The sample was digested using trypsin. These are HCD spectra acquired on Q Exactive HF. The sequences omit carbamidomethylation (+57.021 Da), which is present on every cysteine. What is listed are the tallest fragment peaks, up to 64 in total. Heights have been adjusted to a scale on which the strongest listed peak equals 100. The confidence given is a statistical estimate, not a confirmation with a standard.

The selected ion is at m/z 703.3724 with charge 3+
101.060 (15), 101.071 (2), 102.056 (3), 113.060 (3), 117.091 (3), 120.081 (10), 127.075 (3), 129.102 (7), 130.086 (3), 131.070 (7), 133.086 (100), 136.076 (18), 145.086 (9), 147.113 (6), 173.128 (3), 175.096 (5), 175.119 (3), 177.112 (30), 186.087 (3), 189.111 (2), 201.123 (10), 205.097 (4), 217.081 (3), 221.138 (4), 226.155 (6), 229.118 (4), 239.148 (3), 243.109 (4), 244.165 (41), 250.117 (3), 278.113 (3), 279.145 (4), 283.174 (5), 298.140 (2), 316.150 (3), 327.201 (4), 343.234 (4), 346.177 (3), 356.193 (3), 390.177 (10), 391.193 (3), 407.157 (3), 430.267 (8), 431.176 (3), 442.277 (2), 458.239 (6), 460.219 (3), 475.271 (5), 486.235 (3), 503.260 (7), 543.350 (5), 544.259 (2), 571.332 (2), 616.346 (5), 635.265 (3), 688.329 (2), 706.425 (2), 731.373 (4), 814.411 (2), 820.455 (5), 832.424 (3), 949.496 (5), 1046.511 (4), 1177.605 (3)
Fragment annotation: 147.113 [y1 +K], 244.165 [y2 +P], 343.234 [y3 +V], 430.267 [y4 +S], 543.350 [y5 +I], 820.455 [y7 +NY], 949.496 [y8 +E], 1177.605 [y10 +DI], 205.097 [b2 +FG], 390.177 [b4 +GQ], 503.260 [b5 +I], 616.346 [b6 +L], 731.373 [b7 +D], 832.424 [b8 +T], 1046.511 [b10 +VD], 129.102 [y1-H2O], 130.086 [y1-NH3], 226.155 [y2-H2O], 486.235 [b5-NH3], 814.411 [b8-H2O], 243.109 [int(GGQ)], 298.140 [int(DTV-H2O)], 316.150 [int(DTV)], 356.193 [int(GGQI)], 407.157 [int(ENY)], 431.176 [int(DTVD)], 101.071 [imm(Q)], 102.056 [imm(E)], 120.081 [imm(F)], 136.076 [imm(Y)]
Ranked matches:
1) FGGQILDTVDIENYISVPK [near certain, 99%]
PTMs: none
Theoretical neutral mass: 2107.0837 Da
Share of listed intensity explained: 42%
Stretches of unproven order: F1-G2, G3-Q4, N13-Y14